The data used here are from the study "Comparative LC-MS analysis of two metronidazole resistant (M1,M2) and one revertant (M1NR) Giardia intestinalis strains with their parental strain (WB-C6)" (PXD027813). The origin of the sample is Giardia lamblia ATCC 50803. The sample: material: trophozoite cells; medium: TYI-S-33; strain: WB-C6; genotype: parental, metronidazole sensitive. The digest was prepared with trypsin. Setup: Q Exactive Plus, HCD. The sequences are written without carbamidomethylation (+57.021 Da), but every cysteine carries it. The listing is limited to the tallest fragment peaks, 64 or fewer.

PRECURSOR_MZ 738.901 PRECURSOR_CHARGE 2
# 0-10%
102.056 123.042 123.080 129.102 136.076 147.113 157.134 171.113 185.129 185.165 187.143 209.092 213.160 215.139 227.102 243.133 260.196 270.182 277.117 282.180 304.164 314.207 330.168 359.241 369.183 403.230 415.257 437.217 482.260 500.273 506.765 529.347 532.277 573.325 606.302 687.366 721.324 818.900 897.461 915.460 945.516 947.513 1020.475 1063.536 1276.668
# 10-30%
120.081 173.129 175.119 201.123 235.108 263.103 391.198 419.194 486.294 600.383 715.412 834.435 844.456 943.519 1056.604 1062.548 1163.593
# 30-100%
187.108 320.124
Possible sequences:
1. SLLTDIFNSPELK (99%)
Modified residues: none
Theoretical neutral mass: 1475.7872 Da
Explained intensity: 30%
Cleavages seen: 10 of 12
Protein: Eukaryotic initiation factor 4E (GL50803_0096264, A0A644F4S5)
Position in protein: 212-224
Organism: Giardia intestinalis
Observed mass: 1475.787 Da
Stretches of unproven order: S1-L2, P10-E11
Peak labels:
147.11: y1
260.20: y2
486.29: y4
573.33: y5
687.37: y6
834.44: y7
947.51: y8
1062.55: y9
1163.59: y10
1276.67: y11
201.12: b2
314.21: b3
415.26: b4
129.10: y1-H2O
173.13: a2
330.17: int. LTD
102.06: Imm-E
120.08: Imm-F
Probable second peptide in the scan: DFGVLVEDAGIALR [z=2] - y1 175.12, b2 263.10, b3 320.12, y3 359.24, b4 419.19, y5 529.35, b5 532.28, y6 600.38, y7 715.41, y8 844.46, y9 943.52, y10 1056.60